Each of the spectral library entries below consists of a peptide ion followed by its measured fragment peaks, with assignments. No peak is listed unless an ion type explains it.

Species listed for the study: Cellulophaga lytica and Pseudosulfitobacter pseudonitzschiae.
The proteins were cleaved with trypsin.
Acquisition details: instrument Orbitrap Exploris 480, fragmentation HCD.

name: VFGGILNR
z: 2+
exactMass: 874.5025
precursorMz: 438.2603
|Ion m/z|norm. int.|Annotation|
|---|---|---|
|120.081|37|immonium F|
|175.119|7|y1|
|177.102|1|FG-CO internal|
|205.097|2|FG internal|
|219.149|37|a2|
|228.135|2|LN internal|
|247.144|7|b2|
|262.119|2|FGG internal|
|272.135|2|y2-NH3|
|289.163|1|y2|
|385.220|2|y3-NH3|
|388.725|2|y7²⁺|
|402.247|8|y3|
|515.330|2|y4|
|572.351|10|y5|
|612.346|3|y6-NH3|
|629.374|100|y6|
|776.443|32|y7|
END
P(correct): 99%

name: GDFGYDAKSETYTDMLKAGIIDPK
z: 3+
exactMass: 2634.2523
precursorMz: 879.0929
|Ion m/z|norm. int.|Annotation|
|---|---|---|
|120.081|10|immonium F|
|129.102|18|y1-H2O|
|136.076|5|immonium Y|
|147.113|8|y1|
|226.155|11|y2-H2O|
|244.166|100|y2|
|359.190|3|y3|
|377.146|4|b4|
|512.213|3|a5|
|540.208|2|b5|
|642.382|5|y6|
|655.233|2|b6|
|713.420|9|y7|
|726.271|3|b7|
|775.819|5|b14²⁺|
|841.521|7|y8|
|891.457|3|y16²⁺|
|954.608|3|y9|
|955.489|2|y17²⁺|
|991.018|3|y18²⁺|
|997.446|5|b18²⁺|
|1025.963|3|b19²⁺|
|1048.538|4|y19²⁺|
|1070.446|3|b10|
|1082.506|2|b20²⁺|
|1171.491|3|b11|
|1187.553|3|b22-H2O²⁺|
|1196.554|35|b22²⁺|
|1550.629|3|b14|
|1794.756|2|b16|
END
P(correct): 99%